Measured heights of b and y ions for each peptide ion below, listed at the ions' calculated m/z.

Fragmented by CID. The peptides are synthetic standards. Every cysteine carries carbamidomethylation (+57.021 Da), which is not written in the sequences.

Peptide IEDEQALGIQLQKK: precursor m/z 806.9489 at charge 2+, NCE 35
(243.134, 2) b2, (275.208, 6) y2, (358.161, 7) b3, (403.266, 8) y3,
(407.761, 1) y7++, (464.303, 1) y8++, (487.203, 5) b4, (516.350, 21) y4,
(563.851, 5) y10++, (615.262, 8) b5, (628.372, 44) y11++, (644.409, 38) y5,
(685.886, 100) y12++, (686.299, 100) b6, (733.896, 3) b13++, (750.407, 14) y13++,
(757.493, 16) y6, (799.383, 13) b7, (814.515, 68) y7, (856.405, 13) b8,
(927.599, 51) y8, (969.489, 16) b9, (998.636, 45) y9, (1097.547, 7) b10,
(1126.694, 13) y10, (1210.631, 8) b11, (1255.737, 4) y11, (1338.690, 6) b12,
(1370.764, 8) y12, (1466.785, 3) b13, (1499.806, 1) y13

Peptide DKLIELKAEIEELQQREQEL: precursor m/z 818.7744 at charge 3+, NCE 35
(244.129, 2) b2, (261.145, 1) y2, (300.174, 1) b5++, (357.213, 4) b3,
(389.203, 2) y3, (401.706, 1) y6++, (420.763, 1) b7++, (465.736, 1) y7++,
(470.297, 8) b4, (518.246, 1) y4, (520.803, 2) b9++, (522.278, 2) y8++,
(577.345, 3) b10++, (586.799, 1) y9++, (599.340, 6) b5, (641.866, 6) b11++,
(651.320, 1) y10++, (674.347, 18) y5, (706.388, 15) b12++, (707.862, 3) y11++,
(712.424, 12) b6, (762.930, 30) b13++, (772.384, 2) y12++, (802.405, 19) y6,
(826.959, 10) b14++, (840.519, 3) b7, (871.950, 4) y14++, (890.988, 23) b15++,
(911.556, 3) b8, (928.492, 11) y15++, (930.464, 22) y7, (969.039, 33) b16++,
(993.013, 16) y16++, (1033.560, 48) b17++, (1040.599, 18) b9, (1043.548, 8) y8,
(1049.555, 26) y17++, (1097.589, 100) b18++, (1106.097, 33) y18++, (1153.683, 8) b10,
(1162.111, 25) b19++, (1172.591, 5) y9, (1282.725, 4) b11, (1301.633, 2) y10,
(1411.768, 2) b12, (1414.717, 1) y11, (1524.852, 2) b13, (1543.760, 1) y12,
(1614.797, 1) y13, (1652.911, 1) b14, (1780.969, 1) b15, (1985.019, 1) y16

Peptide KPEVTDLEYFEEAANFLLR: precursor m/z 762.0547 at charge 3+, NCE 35
(226.155, 1) b2, (278.160, 1) b5++, (288.203, 38) y2, (355.198, 3) b3,
(367.221, 1) y6++, (401.287, 22) y3, (454.266, 6) b4, (467.261, 3) y8++,
(538.269, 7) b9++, (548.355, 30) y4, (555.314, 6) b5, (605.317, 9) y10++,
(611.803, 9) b10++, (662.398, 55) y5, (670.341, 9) b6, (676.324, 39) b11++,
(733.436, 87) y6, (740.846, 47) b12++, (751.370, 8) y12++, (776.364, 23) b13++,
(783.425, 7) b7, (804.473, 35) y7, (807.912, 6) y13++, (811.883, 39) b14++,
(865.425, 4) y14++, (868.904, 20) b15++, (912.467, 18) b8, (933.515, 28) y8,
(942.439, 18) b16++, (965.483, 2) y16++, (998.981, 100) b17++, (1055.523, 47) b18++,
(1062.558, 9) y9, (1075.531, 12) b9, (1078.531, 6) y18++, (1209.626, 4) y10,
(1222.599, 7) b10, (1351.642, 4) b11, (1736.801, 1) b15

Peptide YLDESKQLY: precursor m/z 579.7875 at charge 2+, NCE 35
(182.081, 20) y1, (276.163, 1) y4++, (277.155, 32) b2, (295.165, 17) y2,
(384.200, 1) y6++, (392.182, 11) b3, (423.224, 4) y3, (432.709, 6) b7++,
(489.251, 36) b8++, (498.256, 3) y8++, (521.224, 11) b4, (551.319, 14) y4,
(608.256, 6) b5, (638.351, 23) y5, (736.351, 9) b6, (767.393, 15) y6,
(864.410, 45) b7, (882.420, 100) y7, (977.494, 80) b8, (995.504, 4) y8

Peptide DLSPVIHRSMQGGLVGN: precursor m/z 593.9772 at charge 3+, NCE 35
(190.082, 8) y2, (229.118, 5) b2, (289.151, 5) y3, (316.150, 3) b3,
(402.235, 1) y4, (413.203, 1) b4, (459.256, 1) y5, (503.277, 1) b9++,
(509.759, 1) y10++, (512.271, 4) b5, (516.278, 1) y6, (568.798, 2) b10++,
(578.288, 1) y11++, (625.356, 1) b6, (632.827, 4) b11++, (634.830, 1) y12++,
(644.336, 1) y7, (661.338, 2) b12++, (684.364, 1) y13++, (689.848, 3) b13++,
(732.891, 16) y14++, (746.390, 55) b14++, (762.414, 1) b7, (775.377, 2) y8,
(776.407, 36) y15++, (795.925, 100) b15++, (824.435, 46) b16++, (832.949, 1) y16++,
(862.409, 1) y9, (918.516, 1) b8, (1005.548, 1) b9, (1018.510, 1) y10,
(1136.588, 1) b10, (1155.569, 1) y11, (1264.647, 1) b11, (1321.668, 1) b12

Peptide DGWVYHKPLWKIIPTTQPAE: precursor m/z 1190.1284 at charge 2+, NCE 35
(359.135, 3) b3, (444.209, 2) y4, (458.203, 3) b4, (545.257, 1) y5,
(549.314, 1) y10++, (621.267, 4) b5, (642.353, 1) y11++, (646.304, 1) y6,
(743.357, 67) y7, (747.422, 1) y13++, (758.326, 31) b6, (762.411, 1) b12++,
(811.469, 2) y14++, (818.954, 8) b13++, (856.441, 19) y8, (867.480, 2) b14++,
(879.999, 10) y15++, (886.421, 56) b7, (918.004, 2) b15++, (961.530, 11) y16++,
(968.528, 14) b16++, (969.525, 7) y9, (983.473, 2) b8, (1011.065, 8) y17++,
(1032.557, 100) b17++, (1081.083, 8) b18++, (1096.557, 8) b9, (1097.620, 18) y10,
(1104.104, 3) y18++, (1116.602, 34) b19++, (1132.615, 81) y19++, (1282.637, 13) b10,
(1283.699, 15) y11, (1396.783, 2) y12, (1410.732, 7) b11, (1493.836, 75) y13,
(1523.816, 14) b12, (1621.931, 17) y14, (1636.900, 89) b13, (1733.953, 2) b14,
(1758.990, 6) y15, (1835.000, 1) b15, (1922.053, 2) y16, (1936.048, 2) b16

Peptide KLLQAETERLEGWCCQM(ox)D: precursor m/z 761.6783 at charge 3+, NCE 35
(242.168, 1) b4++, (242.186, 1) b2, (277.687, 1) b5++, (281.080, 7) y2,
(342.208, 1) b6++, (355.270, 1) b3, (392.732, 1) b7++, (409.139, 4) y3,
(457.253, 1) b8++, (483.329, 2) b4, (535.304, 5) b9++, (554.366, 2) b5,
(569.169, 16) y4, (591.846, 12) b10++, (656.367, 59) b11++, (683.409, 3) b6,
(684.878, 18) b12++, (685.768, 7) y10++, (729.200, 39) y5, (750.289, 3) y11++,
(777.917, 100) b13++, (784.456, 1) b7, (800.813, 1) y12++, (857.933, 76) b14++,
(865.334, 1) y13++, (900.853, 2) y14++, (913.499, 5) b8, (915.279, 6) y6,
(937.948, 39) b15++, (964.882, 1) y15++, (972.301, 15) y7, (1001.977, 78) b16++,
(1021.424, 3) y16++, (1069.600, 2) b9, (1075.495, 5) b17++, (1077.966, 7) y17++,
(1101.343, 2) y8, (1182.684, 1) b10, (1214.427, 2) y9, (1311.727, 1) b11,
(1368.748, 1) b12, (1370.529, 1) y10, (1554.828, 1) b13, (1714.858, 1) b14

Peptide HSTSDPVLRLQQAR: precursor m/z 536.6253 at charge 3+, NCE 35
(175.119, 4) y1, (207.093, 4) b4++, (225.098, 11) b2, (246.156, 1) y2,
(308.182, 1) y5++, (313.132, 2) b6++, (326.146, 4) b3, (362.667, 2) b7++,
(374.215, 3) y3, (386.233, 16) y6++, (413.178, 3) b4, (419.209, 5) b8++,
(442.775, 7) y7++, (492.309, 6) y8++, (497.259, 3) b9++, (502.273, 4) y4,
(528.205, 100) b5, (540.835, 63) y9++, (553.801, 1) b10++, (598.349, 3) y10++,
(615.357, 14) y5, (617.831, 2) b11++, (641.865, 4) y11++, (681.860, 5) b12++,
(692.389, 54) y12++, (717.378, 10) b13++, (724.326, 3) b7, (735.905, 69) y13++,
(771.458, 1) y6, (837.410, 1) b8, (884.542, 1) y7, (993.511, 1) b9,
(1106.595, 1) b10

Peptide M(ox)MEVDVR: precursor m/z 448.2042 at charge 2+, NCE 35
(175.119, 6) y1, (274.187, 52) y2, (279.083, 32) b2, (374.687, 5) y6++,
(389.214, 31) y3, (408.126, 38) b3, (488.283, 69) y4, (507.194, 12) b4,
(617.325, 100) y5, (622.221, 31) b5, (721.290, 3) b6, (748.366, 13) y6

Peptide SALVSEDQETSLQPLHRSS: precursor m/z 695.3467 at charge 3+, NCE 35
(272.160, 9) b3, (300.167, 1) y5++, (349.183, 2) y3, (371.229, 6) b4,
(458.261, 1) b5, (469.264, 2) y8++, (486.242, 2) y4, (563.304, 3) y10++,
(587.304, 2) b6, (599.326, 3) y5, (627.826, 3) y11++, (702.330, 1) b7,
(749.368, 7) y13++, (824.437, 1) y7, (830.389, 1) b8, (857.406, 100) y15++,
(868.429, 1) b16++, (906.940, 40) y16++, (937.521, 1) y8, (946.479, 2) b17++,
(959.432, 2) b9, (963.482, 13) y17++, (999.000, 1) y18++, (1024.553, 1) y9,
(1060.479, 1) b10, (1125.601, 1) y10, (1147.511, 1) b11, (1260.595, 1) b12